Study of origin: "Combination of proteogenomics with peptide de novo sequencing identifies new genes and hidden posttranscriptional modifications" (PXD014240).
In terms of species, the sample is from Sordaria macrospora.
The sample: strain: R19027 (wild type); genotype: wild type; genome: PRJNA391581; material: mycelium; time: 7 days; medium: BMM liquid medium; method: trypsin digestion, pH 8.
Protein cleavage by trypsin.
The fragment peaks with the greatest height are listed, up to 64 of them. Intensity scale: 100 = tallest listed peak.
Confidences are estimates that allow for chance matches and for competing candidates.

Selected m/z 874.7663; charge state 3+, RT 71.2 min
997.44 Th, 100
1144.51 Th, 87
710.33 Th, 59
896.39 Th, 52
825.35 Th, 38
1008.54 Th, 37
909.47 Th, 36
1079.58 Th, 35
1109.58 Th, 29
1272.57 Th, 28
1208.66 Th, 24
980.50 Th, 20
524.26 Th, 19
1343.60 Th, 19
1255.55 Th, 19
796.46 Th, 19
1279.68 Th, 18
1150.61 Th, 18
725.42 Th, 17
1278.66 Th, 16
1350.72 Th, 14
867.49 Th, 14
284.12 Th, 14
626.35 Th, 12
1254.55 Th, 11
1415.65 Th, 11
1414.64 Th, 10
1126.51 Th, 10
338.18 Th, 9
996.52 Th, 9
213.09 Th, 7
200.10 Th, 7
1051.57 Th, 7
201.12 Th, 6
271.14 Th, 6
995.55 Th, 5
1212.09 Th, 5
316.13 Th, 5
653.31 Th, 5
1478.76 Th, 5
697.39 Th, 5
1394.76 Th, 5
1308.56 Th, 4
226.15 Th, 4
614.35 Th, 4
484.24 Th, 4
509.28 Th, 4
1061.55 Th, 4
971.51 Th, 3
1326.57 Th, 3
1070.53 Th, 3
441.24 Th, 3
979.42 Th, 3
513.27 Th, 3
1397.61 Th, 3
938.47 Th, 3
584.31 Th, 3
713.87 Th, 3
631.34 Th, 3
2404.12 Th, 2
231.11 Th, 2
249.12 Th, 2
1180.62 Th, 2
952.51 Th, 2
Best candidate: SLPDAPKTGELVAAQFTADGEWYR (confidence 0.99)
Calculated monoisotopic mass: 2621.2762 Da; Backbone bonds with an ion: 14 of 23; Species: Sordaria macrospora; Residues the ladder does not order: S1-L2, P3-A5, P6-L11, Y23-R24
Matched peaks: 997.44 (y8), 1144.51 (y9), 710.33 (y5), 896.39 (y7), 825.35 (y6), 1109.58 (b11), 1272.57 (y10), 1208.66 (b12), 524.26 (y3), 1343.60 (y11), 1255.55 (y10-NH3), 1279.68 (b13), 1350.72 (b14), 284.12 (int(PDA)), 626.35 (int(PKTGEL)), 1254.55 (y10-H2O), 1415.65 (y12 13C), 1414.64 (y12), 1126.51 (y9-H2O), 338.18 (y2), 213.09 (int(PD)), 200.10 (int(AQ)), 201.12 (b2), 271.14 (int(AAQ)), 316.13 (int(EW)), 653.31 (y4), 226.15 (int(PK)), 484.24 (b5), 509.28 (int(PDAPK)), 1326.57 (y11-NH3), 979.42 (y8-H2O), 513.27 (int(PKTGE)), 1397.61 (y12-NH3), 631.34 (b13-H2O 2+), 231.11 (int(FT-H2O)), 249.12 (int(FT))